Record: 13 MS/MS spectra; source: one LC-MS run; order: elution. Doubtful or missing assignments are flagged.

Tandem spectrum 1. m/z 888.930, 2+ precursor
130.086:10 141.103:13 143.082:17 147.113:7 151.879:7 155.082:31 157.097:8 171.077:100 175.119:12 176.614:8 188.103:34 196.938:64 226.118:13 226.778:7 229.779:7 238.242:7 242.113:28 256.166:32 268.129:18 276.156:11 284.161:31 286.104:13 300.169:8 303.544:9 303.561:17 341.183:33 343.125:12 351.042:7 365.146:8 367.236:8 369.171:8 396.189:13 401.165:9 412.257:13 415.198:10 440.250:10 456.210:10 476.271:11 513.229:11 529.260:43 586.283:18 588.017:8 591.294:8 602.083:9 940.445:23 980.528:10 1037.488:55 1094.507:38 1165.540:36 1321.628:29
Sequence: GDP(ox)GIGVAGPP(ox)GPSGPP(ox)GDK
Probability: 65%
Observed mass: 1775.845 Da
Assignments:
| m/z | ion |
|---|---|
| 130.086 | y1-NH3 |
| 147.113 | y1 |
| 226.118 | internal AGP |
| 242.113 | internal GPS |
| 268.129 | internal GPP(ox) |
| 284.161 | internal P(ox)GI |
| 286.104 | b3 |
| 341.183 | internal P(ox)GIG |
| 343.125 | b4 |
| 440.250 | internal P(ox)GIGV |
| 456.210 | b5 |
| 513.229 | b6 |
| 529.260 | y5 |
| 586.283 | y6 |
| 940.445 | y10 |
| 1037.488 | y11 |
| 1094.507 | y12 |
| 1165.540 | y13 |
| 1321.628 | y15 |

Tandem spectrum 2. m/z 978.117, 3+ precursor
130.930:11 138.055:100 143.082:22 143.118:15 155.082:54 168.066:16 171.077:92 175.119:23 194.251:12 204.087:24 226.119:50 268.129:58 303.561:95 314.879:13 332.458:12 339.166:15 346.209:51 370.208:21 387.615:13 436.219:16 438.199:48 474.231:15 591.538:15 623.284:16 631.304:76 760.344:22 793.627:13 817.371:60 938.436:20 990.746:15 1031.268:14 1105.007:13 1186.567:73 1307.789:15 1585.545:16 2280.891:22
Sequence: GEPGPP(ox)GPAGFAGPP(ox)GADGQP(ox)GAKGEP(ox)GDAGAK
Probability: 15%
Runners-up: GEP(ox)GPP(ox)GPAGFAGPPGADGQP(ox)GAKGEP(ox)GDAGAK, probability 10%; GEP(ox)GPPGPAGFAGPP(ox)GADGQP(ox)GAKGEP(ox)GDAGAK, probability 10%
Observed mass: 2931.329 Da
Assignments, taking the likeliest candidate:
| m/z | ion |
|---|---|
| 226.119 | internal GPA |
| 268.129 | internal GPP(ox) |
| 339.166 | internal P(ox)GPA |
| 346.209 | y4 |
| 370.208 | internal P(ox)GAK |
| 436.219 | internal PP(ox)GPA |
| 438.199 | b5 |
| 631.304 | y7 |
| 760.344 | y8 |
| 817.371 | y9 |
| 1186.567 | y13 |

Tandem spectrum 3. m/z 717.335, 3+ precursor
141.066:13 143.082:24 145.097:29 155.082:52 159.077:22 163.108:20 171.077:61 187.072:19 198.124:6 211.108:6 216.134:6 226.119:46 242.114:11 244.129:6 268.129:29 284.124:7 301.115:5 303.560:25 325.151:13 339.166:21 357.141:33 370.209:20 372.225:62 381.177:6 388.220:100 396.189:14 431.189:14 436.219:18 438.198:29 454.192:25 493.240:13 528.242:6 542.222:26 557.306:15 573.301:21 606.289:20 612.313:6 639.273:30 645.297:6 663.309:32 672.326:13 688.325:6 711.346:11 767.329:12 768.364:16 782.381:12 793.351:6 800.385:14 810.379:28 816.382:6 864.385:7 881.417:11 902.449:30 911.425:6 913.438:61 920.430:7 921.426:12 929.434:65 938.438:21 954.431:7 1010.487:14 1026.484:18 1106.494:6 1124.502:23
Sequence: GEP(ox)GPP(ox)GPAGFAGPP(ox)GADGQP(ox)GAK
Probability: 35%
Observed mass: 2148.983 Da
Assignments:
| m/z | ion |
|---|---|
| 159.077 | a2 |
| 187.072 | b2 |
| 226.119 | internal GPA |
| 242.114 | internal P(ox)GA |
| 268.129 | internal P(ox)GP |
| 301.115 | internal DGQ |
| 325.151 | internal GPP(ox)G |
| 339.166 | internal P(ox)GPA |
| 357.141 | b4 |
| 370.209 | y4-H2O |
| 381.177 | internal P(ox)GPP(ox) |
| 388.220 | y4 |
| 396.189 | internal P(ox)GPAG |
| 436.219 | internal PP(ox)GPA |
| 438.198 | internal P(ox)GPP(ox)G |
| 454.192 | b5 |
| 493.240 | internal PP(ox)GPAG |
| 542.222 | internal P(ox)GADGQ |
| 573.301 | y6 |
| 688.325 | y7 |
| 816.382 | y9 |
| 911.425 | y10-H2O |
| 929.434 | y10 |
| 1026.484 | y11 |
| 1106.494 | b13-H2O |
| 1124.502 | b13 |

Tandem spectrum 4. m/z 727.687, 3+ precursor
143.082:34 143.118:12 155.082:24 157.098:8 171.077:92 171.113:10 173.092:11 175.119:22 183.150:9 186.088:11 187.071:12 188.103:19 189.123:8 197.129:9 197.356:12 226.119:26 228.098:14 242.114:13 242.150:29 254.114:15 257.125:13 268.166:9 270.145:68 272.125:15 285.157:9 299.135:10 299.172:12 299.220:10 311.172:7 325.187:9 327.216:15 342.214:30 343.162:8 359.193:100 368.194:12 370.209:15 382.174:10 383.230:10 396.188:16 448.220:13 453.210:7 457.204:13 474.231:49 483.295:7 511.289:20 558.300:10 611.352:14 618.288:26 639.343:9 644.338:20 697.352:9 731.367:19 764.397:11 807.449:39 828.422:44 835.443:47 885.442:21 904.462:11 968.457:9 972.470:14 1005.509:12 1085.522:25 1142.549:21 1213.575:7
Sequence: GEP(ox)GVLGAP(ox)GTAGP(ox)SGPSGLP(ox)GER
Probability: 65%
Observed mass: 2180.039 Da
Assignments:
| m/z | ion |
|---|---|
| 175.119 | y1 |
| 187.071 | b2 |
| 242.114 | internal GAP(ox) |
| 242.150 | internal LGA |
| 270.145 | internal P(ox)GV |
| 272.125 | a3 |
| 285.157 | y5-H2O^2 |
| 299.135 | internal GAP(ox)G |
| 343.162 | internal AP(ox)GT |
| 383.230 | internal P(ox)GVL |
| 457.204 | y4-NH3 |
| 474.231 | y4 |
| 511.289 | internal P(ox)GVLGA |
| 644.338 | y6 |
| 697.352 | b8 |
| 731.367 | y7 |
| 828.422 | y8 |
| 885.442 | y9 |
| 972.470 | y10 |
| 1085.522 | y11 |
| 1142.549 | y12 |
| 1213.575 | y13 |

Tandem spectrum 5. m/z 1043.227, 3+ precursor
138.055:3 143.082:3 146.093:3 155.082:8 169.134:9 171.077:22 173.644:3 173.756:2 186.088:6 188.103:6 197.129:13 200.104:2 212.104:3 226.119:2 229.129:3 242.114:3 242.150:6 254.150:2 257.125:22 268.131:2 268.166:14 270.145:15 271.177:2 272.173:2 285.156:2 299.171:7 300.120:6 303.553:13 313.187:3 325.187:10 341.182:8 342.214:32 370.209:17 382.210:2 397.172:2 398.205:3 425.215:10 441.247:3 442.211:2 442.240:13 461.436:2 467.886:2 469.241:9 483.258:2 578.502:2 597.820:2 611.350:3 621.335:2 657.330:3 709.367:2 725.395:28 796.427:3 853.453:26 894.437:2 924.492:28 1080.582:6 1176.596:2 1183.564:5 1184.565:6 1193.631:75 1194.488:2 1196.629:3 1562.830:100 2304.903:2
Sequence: no reliable match
Observed mass: 3126.659 Da

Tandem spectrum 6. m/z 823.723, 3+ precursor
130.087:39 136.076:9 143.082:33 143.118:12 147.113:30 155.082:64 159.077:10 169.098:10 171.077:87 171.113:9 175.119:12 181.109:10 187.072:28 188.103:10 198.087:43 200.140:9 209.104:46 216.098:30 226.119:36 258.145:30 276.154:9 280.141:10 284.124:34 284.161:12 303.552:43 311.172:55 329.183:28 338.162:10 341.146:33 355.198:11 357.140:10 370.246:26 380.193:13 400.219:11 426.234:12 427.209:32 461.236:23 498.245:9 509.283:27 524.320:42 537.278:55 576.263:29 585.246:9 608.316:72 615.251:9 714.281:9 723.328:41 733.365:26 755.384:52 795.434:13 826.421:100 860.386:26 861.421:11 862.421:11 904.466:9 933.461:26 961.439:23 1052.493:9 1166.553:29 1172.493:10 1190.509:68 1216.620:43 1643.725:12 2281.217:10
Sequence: (cam)-GTLAHAFAPGEGLGGDTHFDNAEK
Probability: 75%
Observed mass: 2468.147 Da
Assignments:
| m/z | ion |
|---|---|
| 130.087 | y1-NH3 |
| 143.118 | internal GL-CO |
| 147.113 | y1 |
| 155.082 | internal PG |
| 159.077 | internal GE-CO |
| 169.098 | internal AP |
| 171.113 | internal GL |
| 181.109 | internal AH-CO |
| 187.072 | internal GE |
| 188.103 | a2 |
| 198.087 | b2-H2O |
| 209.104 | internal AH |
| 216.098 | b2 |
| 226.119 | internal APG |
| 258.145 | y2-H2O |
| 276.154 | y2 |
| 280.141 | internal AHA |
| 284.124 | internal PGE |
| 311.172 | b3-H2O |
| 329.183 | b3 |
| 341.146 | internal PGEG |
| 400.219 | b4 |
| 427.209 | internal AHAF |
| 461.236 | y4 |
| 509.283 | a5 |
| 537.278 | b5 |
| 576.263 | y5 |
| 608.316 | b6 |
| 723.328 | y6 |
| 755.384 | b7 |
| 826.421 | b8 |
| 860.386 | y7 |
| 961.439 | y8 |
| 1166.553 | b12 |
| 1172.493 | y11-H2O |
| 1190.509 | y11 |
| 1643.725 | y16 |

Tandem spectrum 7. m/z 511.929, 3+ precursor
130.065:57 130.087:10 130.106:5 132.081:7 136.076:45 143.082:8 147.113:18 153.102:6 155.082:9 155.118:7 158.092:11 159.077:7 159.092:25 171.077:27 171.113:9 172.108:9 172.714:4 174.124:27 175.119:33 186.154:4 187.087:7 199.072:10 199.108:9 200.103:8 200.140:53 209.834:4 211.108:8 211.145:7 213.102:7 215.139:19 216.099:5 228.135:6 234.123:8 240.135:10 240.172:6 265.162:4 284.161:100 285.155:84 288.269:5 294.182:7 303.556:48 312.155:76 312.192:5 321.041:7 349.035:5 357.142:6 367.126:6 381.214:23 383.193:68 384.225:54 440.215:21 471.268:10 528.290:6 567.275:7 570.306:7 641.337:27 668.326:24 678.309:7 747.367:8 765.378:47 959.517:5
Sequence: (cam)-VQVWAQPTGESFK
Probability: 75%
Observed mass: 1532.765 Da
Assignments:
| m/z | ion |
|---|---|
| 130.087 | y1-NH3 |
| 147.113 | y1 |
| 159.092 | immonium W |
| 285.155 | b2 |
| 294.182 | y2 |
| 381.214 | y3 |
| 383.193 | y7^2 |
| 384.225 | b3 |
| 567.275 | y5 |
| 570.306 | b4 |
| 641.337 | b5 |
| 668.326 | y6 |
| 747.367 | y7-H2O |
| 765.378 | y7 |

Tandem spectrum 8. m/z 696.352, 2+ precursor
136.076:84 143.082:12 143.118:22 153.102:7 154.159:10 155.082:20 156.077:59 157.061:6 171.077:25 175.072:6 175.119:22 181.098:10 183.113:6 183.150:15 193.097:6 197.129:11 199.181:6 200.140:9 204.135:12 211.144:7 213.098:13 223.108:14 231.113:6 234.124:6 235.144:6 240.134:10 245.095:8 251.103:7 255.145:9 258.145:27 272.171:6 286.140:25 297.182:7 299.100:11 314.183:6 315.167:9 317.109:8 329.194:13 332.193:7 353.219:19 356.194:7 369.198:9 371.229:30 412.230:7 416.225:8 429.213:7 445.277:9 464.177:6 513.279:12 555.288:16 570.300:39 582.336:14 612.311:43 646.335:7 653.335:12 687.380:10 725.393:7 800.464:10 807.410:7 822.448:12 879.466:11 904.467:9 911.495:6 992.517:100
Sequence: NSN(deam)FQLNQLQGK
Probability: 45%
Runners-up: N(deam)SNFQLNQLQGK, probability 45%
Observed mass: 1390.689 Da
Assignments, taking the likeliest candidate:
| m/z | ion |
|---|---|
| 204.135 | y2 |
| 299.100 | b3-H2O |
| 314.183 | y3-H2O |
| 315.167 | y3-NH3 |
| 317.109 | b3 |
| 332.193 | y3 |
| 445.277 | y4 |
| 464.177 | b4 |
| 687.380 | y6 |
| 800.464 | y7 |
| 911.495 | y8-NH3 |

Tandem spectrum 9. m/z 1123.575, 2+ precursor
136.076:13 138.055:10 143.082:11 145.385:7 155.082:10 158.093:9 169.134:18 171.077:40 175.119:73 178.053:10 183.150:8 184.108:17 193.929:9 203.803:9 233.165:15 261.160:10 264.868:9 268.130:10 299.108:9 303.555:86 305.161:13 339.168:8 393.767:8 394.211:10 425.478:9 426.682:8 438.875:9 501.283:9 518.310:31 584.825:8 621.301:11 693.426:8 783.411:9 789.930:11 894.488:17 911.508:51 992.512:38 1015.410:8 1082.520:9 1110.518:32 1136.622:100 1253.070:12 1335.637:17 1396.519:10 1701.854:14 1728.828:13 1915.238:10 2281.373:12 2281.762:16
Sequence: FLYEDQTGRPQPPAQPVFR
Probability: 90%
Modified residues: none
Observed mass: 2245.135 Da
Assignments:
| m/z | ion |
|---|---|
| 136.076 | immonium Y |
| 158.093 | y1-NH3 |
| 175.119 | y1 |
| 233.165 | a2 |
| 261.160 | b2 |
| 305.161 | y2-NH3 |
| 394.211 | internal QPPA |
| 501.283 | y4-NH3 |
| 518.310 | y4 |
| 789.930 | y14^2 |
| 894.488 | y8-NH3 |
| 911.508 | y8 |
| 1082.520 | a9 |
| 1110.518 | b9 |
| 1136.622 | y10 |
| 1335.637 | b11 |
| 1728.828 | b15 |

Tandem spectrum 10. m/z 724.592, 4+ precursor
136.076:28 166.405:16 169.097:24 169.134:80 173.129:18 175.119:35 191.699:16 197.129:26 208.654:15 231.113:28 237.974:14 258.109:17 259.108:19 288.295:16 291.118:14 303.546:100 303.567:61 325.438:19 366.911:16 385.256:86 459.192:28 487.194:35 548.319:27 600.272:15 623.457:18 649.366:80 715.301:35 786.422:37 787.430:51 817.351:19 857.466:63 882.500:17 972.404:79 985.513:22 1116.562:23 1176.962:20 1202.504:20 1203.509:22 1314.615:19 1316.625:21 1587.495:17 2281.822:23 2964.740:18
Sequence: DSFHLDEQFTVPVDM(ox)MQAHTYPLR as its M+2 isotope
Probability: 70%
Runners-up: DSFHLDEQFTVP(ox)VDMMQAHTYPLR as its M+2 isotope, probability 25%
Observed mass: 2894.339 Da (M+2 peak)
Assignments, taking the likeliest candidate:
| m/z | ion |
|---|---|
| 136.076 | immonium Y |
| 169.134 | internal VP-CO |
| 175.119 | y1 |
| 197.129 | internal VP |
| 258.109 | internal EQ |
| 385.256 | y3 |
| 459.192 | internal PVDM(ox) |
| 487.194 | b4 |
| 548.319 | y4 |
| 600.272 | b5 |
| 649.366 | y5 |
| 715.301 | b6 |
| 786.422 | y6 |
| 787.430 | y6 13C |
| 857.466 | y7 |
| 972.404 | b8 |
| 985.513 | y8 |
| 1116.562 | y9 |
| 1202.504 | b10-H2O |
| 1203.509 | b10-NH3 |

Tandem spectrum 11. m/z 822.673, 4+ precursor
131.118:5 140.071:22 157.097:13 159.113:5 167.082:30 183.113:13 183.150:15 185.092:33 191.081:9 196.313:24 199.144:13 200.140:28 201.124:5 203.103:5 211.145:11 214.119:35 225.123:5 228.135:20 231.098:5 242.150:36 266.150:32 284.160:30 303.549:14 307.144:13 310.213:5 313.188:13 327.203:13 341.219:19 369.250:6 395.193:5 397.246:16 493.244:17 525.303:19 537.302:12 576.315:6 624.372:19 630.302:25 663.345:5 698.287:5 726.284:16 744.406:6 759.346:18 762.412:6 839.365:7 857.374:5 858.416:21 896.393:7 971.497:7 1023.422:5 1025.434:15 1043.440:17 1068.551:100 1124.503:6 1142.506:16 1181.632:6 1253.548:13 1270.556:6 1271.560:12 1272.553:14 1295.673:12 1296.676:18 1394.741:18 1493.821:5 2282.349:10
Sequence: ETW(diox)TGHIGEVQPSVLQVVNLPIVEHSVC(cam)K
Probability: 85%
Modified residues: dioxidation on W3 and carbamidomethylation on C28
Observed mass: 3286.663 Da
Assignments:
| m/z | ion |
|---|---|
| 203.103 | a2 |
| 231.098 | b2 |
| 266.150 | internal PSV-H2O |
| 284.160 | internal PSV |
| 307.144 | y2 |
| 310.213 | internal PIV |
| 313.188 | internal VVN |
| 327.203 | internal QVV |
| 341.219 | internal VLQ |
| 397.246 | internal PSVL |
| 493.244 | y4 |
| 525.303 | internal PSVLQ |
| 576.315 | internal PIVEH |
| 624.372 | internal PSVLQV |
| 630.302 | y5 |
| 663.345 | internal PIVEHS |
| 726.284 | b6-H2O |
| 759.346 | y6 |
| 839.365 | b7-H2O |
| 857.374 | b7 |
| 858.416 | y7 |
| 896.393 | b8-H2O |
| 971.497 | y8 |
| 1025.434 | b9-H2O |
| 1043.440 | b9 |
| 1068.551 | y9 |
| 1124.503 | b10-H2O |
| 1142.506 | b10 |
| 1181.632 | y10 |
| 1253.548 | b11-NH3 |
| 1270.556 | b11 |
| 1295.673 | y11 |
| 1394.741 | y12 |
| 1493.821 | y13 |

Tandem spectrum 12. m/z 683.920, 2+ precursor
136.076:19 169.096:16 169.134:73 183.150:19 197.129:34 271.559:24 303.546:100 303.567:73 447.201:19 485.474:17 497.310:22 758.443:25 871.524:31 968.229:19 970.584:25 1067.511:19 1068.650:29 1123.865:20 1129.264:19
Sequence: VSLPVIGQVVDLK
Probability: 90%
Modified residues: none
Observed mass: 1365.825 Da
Assignments:
| m/z | ion |
|---|---|
| 169.096 | b2-H2O |
| 758.443 | y7 |
| 871.524 | y8 |
| 970.584 | y9 |

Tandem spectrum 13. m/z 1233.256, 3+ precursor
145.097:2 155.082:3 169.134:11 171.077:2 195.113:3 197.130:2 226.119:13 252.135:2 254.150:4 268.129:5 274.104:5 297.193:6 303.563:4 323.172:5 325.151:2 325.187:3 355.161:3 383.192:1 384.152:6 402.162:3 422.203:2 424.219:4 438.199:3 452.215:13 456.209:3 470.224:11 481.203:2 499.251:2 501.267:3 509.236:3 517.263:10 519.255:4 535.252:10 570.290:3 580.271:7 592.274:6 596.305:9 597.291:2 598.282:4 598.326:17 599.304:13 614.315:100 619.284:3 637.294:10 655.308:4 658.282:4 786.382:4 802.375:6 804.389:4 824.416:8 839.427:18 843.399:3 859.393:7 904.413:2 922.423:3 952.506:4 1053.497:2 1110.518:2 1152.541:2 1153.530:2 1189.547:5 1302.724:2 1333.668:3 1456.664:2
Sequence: TGDAGPVGP(ox)PGPP(ox)GPP(ox)GPPGPPSGGFDFSFLPQPP(ox)QEK
Probability: 25%
Runners-up: TGDAGPVGPP(ox)GPP(ox)GPPGPPGPP(ox)SGGFDFSFLPQPP(ox)QEK, probability 5%; TGDAGPVGP(ox)PGPP(ox)GPPGPP(ox)GPPSGGFDFSFLPQPP(ox)QEK, probability 5%
Observed mass: 3696.746 Da
Assignments, taking the likeliest candidate:
| m/z | ion |
|---|---|
| 155.082 | internal GP |
| 169.134 | internal PV-CO |
| 171.077 | internal GP(ox) |
| 195.113 | internal PP |
| 197.130 | internal PV |
| 226.119 | internal PQ |
| 252.135 | internal PGP |
| 254.150 | internal GPV |
| 268.129 | internal GP(ox)P |
| 274.104 | b3 |
| 323.172 | internal PQP |
| 325.151 | internal GP(ox)PG |
| 325.187 | internal AGPV |
| 384.152 | b5-H2O |
| 402.162 | b5 |
| 422.203 | internal PGPP(ox)G |
| 438.199 | internal P(ox)GPP(ox)G |
| 481.203 | b6-H2O |
| 499.251 | y4-H2O |
| 517.263 | y4 |
| 519.255 | internal PGPP(ox)GP |
| 535.252 | internal P(ox)PGPP(ox)G |
| 570.290 | a7 |
| 580.271 | b7-H2O |
| 596.305 | y5-H2O |
| 597.291 | y5-NH3 |
| 598.282 | b7 |
| 614.315 | y5 |
| 637.294 | b8-H2O |
| 655.308 | b8 |
| 839.427 | y7 |
| 904.413 | b11-H2O |
| 922.423 | b11 |
| 952.506 | y8 |
| 1189.547 | b14 |
| 1333.668 | y11 |
| 1456.664 | b17 |

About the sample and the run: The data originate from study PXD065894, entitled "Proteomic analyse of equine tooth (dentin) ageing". Sample from Equus caballus. Label-free proteomics of equine cheek tooth dentin to find protein changes with ageing and with dental disease (apical infection). Teeth came from three groups of five horses: mature adult, old (healthy, age-matched control for disease) and diseased; this dataset is the dentin part of a four-tissue study. Sample conditions: material: dentin. Enzyme: trypsin. Spectra from Q Exactive HF.